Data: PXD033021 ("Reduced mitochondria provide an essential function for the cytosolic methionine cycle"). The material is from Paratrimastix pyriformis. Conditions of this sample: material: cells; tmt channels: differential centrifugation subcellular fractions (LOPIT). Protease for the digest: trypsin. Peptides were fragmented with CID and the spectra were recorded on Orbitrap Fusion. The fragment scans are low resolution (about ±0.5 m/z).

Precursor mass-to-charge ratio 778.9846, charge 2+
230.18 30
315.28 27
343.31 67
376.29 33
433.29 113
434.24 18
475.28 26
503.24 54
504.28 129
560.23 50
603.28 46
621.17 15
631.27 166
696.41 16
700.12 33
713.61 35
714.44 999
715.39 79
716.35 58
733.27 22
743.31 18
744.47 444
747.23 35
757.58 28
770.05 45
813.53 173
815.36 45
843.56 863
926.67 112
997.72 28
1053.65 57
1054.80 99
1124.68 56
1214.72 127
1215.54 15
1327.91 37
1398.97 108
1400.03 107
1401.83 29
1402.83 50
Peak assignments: a1 = 315.28 | b1 = 343.31 | y1 = 376.29 | y2 = 433.29 | y2+i = 434.24 | a2 = 475.28 | b2 = 503.24 | y3 = 504.28 | b3 = 560.23 | a4 = 603.28 | b4 = 631.27 | y5 = 714.44 | y5+i = 715.39 | b5 = 744.47 | p-H2O^2 = 770.05 | y6 = 813.53 | b6 = 843.56 | y7 = 926.67 | y8 = 997.72 | b8 = 1053.65 | y9 = 1054.80 | b9 = 1124.68 | y10 = 1214.72 | y10+i = 1215.54
Rank 1: (+229.16)-LC(+57.02)GALVPIAGK(+229.16)
Chance of being right: 0.99
PTMs: a TMT 6/10/11-plex tag on the N-terminus, carbamidomethylation on C2 and a TMT 6/10/11-plex tag on K11
Calculated monoisotopic mass: 1555.9526 Da
Precursor error: +1.3 ppm
Share of listed intensity explained: 85%
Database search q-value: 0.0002
Protein match: Vacuolar membrane protease (PAPYR_1051, A0ABQ8UTE9)
Location: 538-548
Order taken from the database: P7-I8